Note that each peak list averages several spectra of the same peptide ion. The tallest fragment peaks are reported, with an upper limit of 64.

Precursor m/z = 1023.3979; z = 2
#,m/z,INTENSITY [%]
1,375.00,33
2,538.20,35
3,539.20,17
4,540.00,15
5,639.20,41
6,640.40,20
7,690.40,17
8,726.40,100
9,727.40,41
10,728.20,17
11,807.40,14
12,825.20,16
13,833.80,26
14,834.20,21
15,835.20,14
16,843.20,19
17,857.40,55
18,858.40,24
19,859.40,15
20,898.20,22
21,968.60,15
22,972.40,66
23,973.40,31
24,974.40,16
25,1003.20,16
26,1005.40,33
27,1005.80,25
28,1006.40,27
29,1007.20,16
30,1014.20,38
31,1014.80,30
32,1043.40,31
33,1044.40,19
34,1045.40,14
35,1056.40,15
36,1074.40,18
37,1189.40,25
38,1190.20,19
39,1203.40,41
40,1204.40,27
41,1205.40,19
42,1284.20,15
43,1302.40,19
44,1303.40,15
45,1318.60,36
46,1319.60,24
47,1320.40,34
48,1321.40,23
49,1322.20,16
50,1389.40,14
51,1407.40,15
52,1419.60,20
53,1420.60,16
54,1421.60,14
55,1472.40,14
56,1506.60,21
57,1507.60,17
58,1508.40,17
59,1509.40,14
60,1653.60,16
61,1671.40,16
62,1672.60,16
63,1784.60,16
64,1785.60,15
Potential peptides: {"SYEC[Carbamidomethyl]STDC[Carbamidomethyl]ADMSTYLSR": "99%"}
Mods: carbamidomethylation on C4 and carbamidomethylation on C8
Formula: C81H124N22O34S3
Calculated monoisotopic mass: 2044.7812 Da
Matched intensity: 70%
Backbone bonds with an ion: 13 of 16
Peaks accounted for:
mz,ion
726.40,y6
972.40,y8
857.40,y7
1203.40,y10
639.20,y5
727.40,y6 isotope
1014.20,prec-H2O(2+)
1318.60,y11
538.20,y4
1320.40,b11
375.00,y3
973.40,y8 isotope
1043.40,y9
1204.40,y10 isotope
833.80,y14(2+)
1189.40,b10
858.40,y7 isotope
1319.60,y11 isotope
1321.40,b11 isotope
1506.60,y13
1419.60,y12
843.20,b7
1302.40,b11-H2O
1044.40,y9 isotope
1074.40,b9
1507.60,y13 isotope
539.20,y4 isotope
1671.40,b14
825.20,b7-H2O
1420.60,y12 isotope
1784.60,b15
1003.20,b8
1672.60,b14 isotope
1653.60,b14-H2O
1407.40,b12
1303.40,b11-H2O isotope
1056.40,b9-H2O
1785.60,b15 isotope
1389.40,b12-H2O

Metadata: The sample was sourced from Danio rerio. The experiment used CID for fragmentation. Fragment m/z values are accurate only to about 0.5.